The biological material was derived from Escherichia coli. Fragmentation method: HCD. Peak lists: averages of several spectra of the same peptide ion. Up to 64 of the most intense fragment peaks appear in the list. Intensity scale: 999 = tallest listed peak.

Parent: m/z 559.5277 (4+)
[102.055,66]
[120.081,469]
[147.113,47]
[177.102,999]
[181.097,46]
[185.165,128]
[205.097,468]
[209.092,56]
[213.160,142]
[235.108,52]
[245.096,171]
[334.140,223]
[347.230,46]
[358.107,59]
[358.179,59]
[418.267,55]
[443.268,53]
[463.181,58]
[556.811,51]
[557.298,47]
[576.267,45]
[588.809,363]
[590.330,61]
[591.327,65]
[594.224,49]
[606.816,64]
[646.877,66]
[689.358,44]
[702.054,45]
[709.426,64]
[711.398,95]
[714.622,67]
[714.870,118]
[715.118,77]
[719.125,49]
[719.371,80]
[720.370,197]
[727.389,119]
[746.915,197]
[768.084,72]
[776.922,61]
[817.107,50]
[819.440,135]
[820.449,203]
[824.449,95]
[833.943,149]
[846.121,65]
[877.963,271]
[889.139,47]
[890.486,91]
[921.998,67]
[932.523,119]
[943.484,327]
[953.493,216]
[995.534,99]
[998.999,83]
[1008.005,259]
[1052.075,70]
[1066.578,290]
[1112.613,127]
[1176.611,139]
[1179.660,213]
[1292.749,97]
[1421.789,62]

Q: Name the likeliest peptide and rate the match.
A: GFEM(ox)DFAELLLEDYKASLK
Match confidence: 99%
Not ruled out: nothing close

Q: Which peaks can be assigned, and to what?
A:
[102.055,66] [immonium E]
[120.081,469] [immonium F]
[147.113,47] [y1]
[177.102,999] [a2]
[181.097,46] [?]
[185.165,128] [?]
[205.097,468] [b2]
[209.092,56] [?]
[213.160,142] [?]
[235.108,52] [?]
[245.096,171] [?]
[334.140,223] [b3]
[347.230,46] [y3]
[358.107,59] [?]
[358.179,59] [?]
[418.267,55] [y4]
[443.268,53] [?]
[463.181,58] [int(DFAE)]
[556.811,51] [?]
[557.298,47] [?]
[576.267,45] [?]
[588.809,363] [?]
[590.330,61] [y10^2+]
[591.327,65] [?]
[594.224,49] [?]
[606.816,64] [?]
[646.877,66] [y11^2+]
[689.358,44] [?]
[702.054,45] [?]
[709.426,64] [y6]
[711.398,95] [y12^2+]
[714.622,67] [?]
[714.870,118] [?]
[715.118,77] [?]
[719.125,49] [?]
[719.371,80] [?]
[720.370,197] [?]
[727.389,119] [?]
[746.915,197] [y13^2+]
[768.084,72] [?]
[776.922,61] [?]
[817.107,50] [?]
[819.440,135] [?]
[820.449,203] [y14^2+]
[824.449,95] [y7]
[833.943,149] [?]
[846.121,65] [?]
[877.963,271] [y15^2+]
[889.139,47] [?]
[890.486,91] [?]
[921.998,67] [?]
[932.523,119] [?]
[943.484,327] [?]
[953.493,216] [y8]
[995.534,99] [?]
[998.999,83] [?]
[1008.005,259] [?]
[1052.075,70] [?]
[1066.578,290] [y9]
[1112.613,127] [?]
[1176.611,139] [?]
[1179.660,213] [y10]
[1292.749,97] [y11]
[1421.789,62] [y12]

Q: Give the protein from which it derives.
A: Glutamate decarboxylase alpha (gadA, P69908), residues 428 to 446; number of other genes with the same peptide: 1.

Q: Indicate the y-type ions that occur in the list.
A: y1, y3, y4, y6, y7, y8, y9, y10, y11, y12, y13, y14 and y15.

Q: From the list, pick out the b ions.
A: b2 and b3.